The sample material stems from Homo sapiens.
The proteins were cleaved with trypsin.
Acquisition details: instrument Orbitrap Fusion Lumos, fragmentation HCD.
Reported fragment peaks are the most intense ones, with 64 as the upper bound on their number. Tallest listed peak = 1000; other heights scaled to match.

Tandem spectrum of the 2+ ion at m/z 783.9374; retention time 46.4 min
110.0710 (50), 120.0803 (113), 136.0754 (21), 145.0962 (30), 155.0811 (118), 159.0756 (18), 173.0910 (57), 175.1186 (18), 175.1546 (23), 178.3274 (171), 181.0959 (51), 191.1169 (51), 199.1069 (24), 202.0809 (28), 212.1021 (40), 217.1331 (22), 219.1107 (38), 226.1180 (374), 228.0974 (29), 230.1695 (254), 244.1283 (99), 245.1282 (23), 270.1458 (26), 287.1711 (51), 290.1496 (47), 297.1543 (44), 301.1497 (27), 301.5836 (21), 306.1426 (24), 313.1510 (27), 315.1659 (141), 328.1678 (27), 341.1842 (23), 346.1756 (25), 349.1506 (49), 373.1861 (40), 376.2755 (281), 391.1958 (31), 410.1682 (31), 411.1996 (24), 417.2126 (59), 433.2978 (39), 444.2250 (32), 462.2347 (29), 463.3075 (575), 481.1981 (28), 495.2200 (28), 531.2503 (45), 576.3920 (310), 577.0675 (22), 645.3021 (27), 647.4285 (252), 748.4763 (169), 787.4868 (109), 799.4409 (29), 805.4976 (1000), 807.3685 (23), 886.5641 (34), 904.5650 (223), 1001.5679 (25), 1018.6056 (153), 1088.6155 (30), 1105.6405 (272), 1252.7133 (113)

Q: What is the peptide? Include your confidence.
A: ATAAFSNVGTAISK[TMT6plex] - 0.99

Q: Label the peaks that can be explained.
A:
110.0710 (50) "none", 120.0803 (113) "imm(F)", 136.0754 (21) "none", 145.0962 (30) "a(2)", 155.0811 (118) "b(2)-H2O", 159.0756 (18) "internal-GT", 173.0910 (57) "b(2)", 175.1186 (18) "none", 175.1546 (23) "none", 178.3274 (171) "none", 181.0959 (51) "none", 191.1169 (51) "internal-AF-CO", 199.1069 (24) "none", 202.0809 (28) "internal-SN", 212.1021 (40) "none", 217.1331 (22) "none", 219.1107 (38) "internal-AF", 226.1180 (374) "b(3)-H2O", 228.0974 (29) "none", 230.1695 (254) "intact tag", 244.1283 (99) "b(3)", 245.1282 (23) "none", 270.1458 (26) "none", 287.1711 (51) "a(4)", 290.1496 (47) "internal-AAF", 297.1543 (44) "b(4)-H2O", 301.1497 (27) "internal-SNV", 301.5836 (21) "none", 306.1426 (24) "internal-AFS", 313.1510 (27) "none", 315.1659 (141) "b(4)", 328.1678 (27) "none", 341.1842 (23) "none", 346.1756 (25) "none", 349.1506 (49) "internal-FSN", 373.1861 (40) "none", 376.2755 (281) "y(1)", 391.1958 (31) "internal-TAAF", 410.1682 (31) "none", 411.1996 (24) "none", 417.2126 (59) "none", 433.2978 (39) "none", 444.2250 (32) "b(5)-H2O", 462.2347 (29) "b(5)", 463.3075 (575) "y(2)", 481.1981 (28) "none", 495.2200 (28) "none", 531.2503 (45) "b(6)-H2O", 576.3920 (310) "y(3)", 577.0675 (22) "none", 645.3021 (27) "b(7)-H2O", 647.4285 (252) "y(4)", 748.4763 (169) "y(5)", 787.4868 (109) "y(6)-H2O", 799.4409 (29) "none", 805.4976 (1000) "y(6)", 807.3685 (23) "none", 886.5641 (34) "none", 904.5650 (223) "y(7)", 1001.5679 (25) "none", 1018.6056 (153) "y(8)", 1088.6155 (30) "y(9)-NH3", 1105.6405 (272) "y(9)", 1252.7133 (113) "y(10)"

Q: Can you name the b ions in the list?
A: b2, b3, b4 and b5.

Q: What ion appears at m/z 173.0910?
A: Peak at m/z 173.0910, assigned b(2): the first 2 residues (AT), charge 1+.

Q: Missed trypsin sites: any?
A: No site was missed.